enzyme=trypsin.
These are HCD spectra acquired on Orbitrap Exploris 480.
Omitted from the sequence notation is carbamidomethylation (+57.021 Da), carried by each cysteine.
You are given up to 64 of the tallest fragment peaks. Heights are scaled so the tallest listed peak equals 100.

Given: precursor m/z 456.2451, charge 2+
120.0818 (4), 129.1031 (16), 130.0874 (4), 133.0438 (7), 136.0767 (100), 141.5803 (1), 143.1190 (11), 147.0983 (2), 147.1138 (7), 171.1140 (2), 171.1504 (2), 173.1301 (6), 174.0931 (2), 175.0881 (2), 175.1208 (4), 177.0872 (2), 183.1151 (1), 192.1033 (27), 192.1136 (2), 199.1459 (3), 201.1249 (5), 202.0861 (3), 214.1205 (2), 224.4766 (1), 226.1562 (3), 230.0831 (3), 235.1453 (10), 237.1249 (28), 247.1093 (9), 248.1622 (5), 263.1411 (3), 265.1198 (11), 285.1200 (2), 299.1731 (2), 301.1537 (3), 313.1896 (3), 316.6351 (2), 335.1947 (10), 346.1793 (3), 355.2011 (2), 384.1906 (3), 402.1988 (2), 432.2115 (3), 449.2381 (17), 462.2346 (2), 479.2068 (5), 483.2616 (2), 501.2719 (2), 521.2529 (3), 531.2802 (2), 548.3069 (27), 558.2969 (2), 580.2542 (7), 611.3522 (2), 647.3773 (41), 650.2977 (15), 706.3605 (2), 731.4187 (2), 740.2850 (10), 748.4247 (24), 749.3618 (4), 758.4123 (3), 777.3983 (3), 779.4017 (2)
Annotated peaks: y1+ +K (147.1138); y2+ +T (248.1622); y3+ +S (335.1947); y4+ +N (449.2381); y5+ +V (548.3069); y6+ +V (647.3773); y7+ +T (748.4247); b2+ +YT (265.1198); y1-H2O+ (129.1031); y1-NH3+ (130.0874); y4-NH3+ (432.2115); y5-NH3+ (531.2802); b2-H2O+ (247.1093); b3-H2O+ (346.1793); a2+ (237.1249); internal-VV-CO (171.1504); internal-TV-CO (173.1301); internal-TV-H2O (183.1151); internal-VV (199.1459); internal-TV (201.1249); internal-VN (214.1205); internal-VNS (301.1537); internal-VVN (313.1896); internal-VNST (402.1988); imm. Y (136.0767)
Peptide call: YTVVNSTK [firm]
Modified residues: none | Theoretical neutral mass: 910.4760 Da | Precursor error: -0.4 ppm | Intensity explained: 67% | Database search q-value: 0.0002 | Observed mass: 910.476 Da